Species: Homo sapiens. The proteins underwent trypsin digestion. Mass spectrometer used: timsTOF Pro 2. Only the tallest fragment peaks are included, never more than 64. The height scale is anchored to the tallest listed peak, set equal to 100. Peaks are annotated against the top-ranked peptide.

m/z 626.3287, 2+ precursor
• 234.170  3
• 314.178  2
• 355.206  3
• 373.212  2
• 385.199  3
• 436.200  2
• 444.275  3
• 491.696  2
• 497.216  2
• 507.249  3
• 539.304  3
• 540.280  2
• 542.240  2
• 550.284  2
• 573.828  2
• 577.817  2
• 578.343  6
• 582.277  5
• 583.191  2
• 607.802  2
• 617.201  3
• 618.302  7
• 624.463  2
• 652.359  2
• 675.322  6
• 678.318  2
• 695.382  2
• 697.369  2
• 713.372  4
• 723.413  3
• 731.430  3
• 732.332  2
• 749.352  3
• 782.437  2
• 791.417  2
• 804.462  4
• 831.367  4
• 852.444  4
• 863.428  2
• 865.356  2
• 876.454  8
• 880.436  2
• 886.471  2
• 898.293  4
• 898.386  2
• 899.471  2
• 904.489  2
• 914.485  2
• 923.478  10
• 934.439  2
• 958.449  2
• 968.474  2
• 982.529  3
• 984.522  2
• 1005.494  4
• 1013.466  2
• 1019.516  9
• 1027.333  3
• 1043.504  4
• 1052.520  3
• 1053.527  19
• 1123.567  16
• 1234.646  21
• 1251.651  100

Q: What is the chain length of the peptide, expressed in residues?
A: Length: 11 residues.

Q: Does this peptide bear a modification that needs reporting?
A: Negative.

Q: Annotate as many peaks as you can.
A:
652.359: y5
723.413: y6
852.444: y7
923.478: y8
1052.520: y9
1123.567: y10
713.372: b7
876.454: b8
582.277: b6-H2O
695.382: b7-H2O
1251.651: prec

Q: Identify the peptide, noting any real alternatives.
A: KAEAEALYQTK (0.99)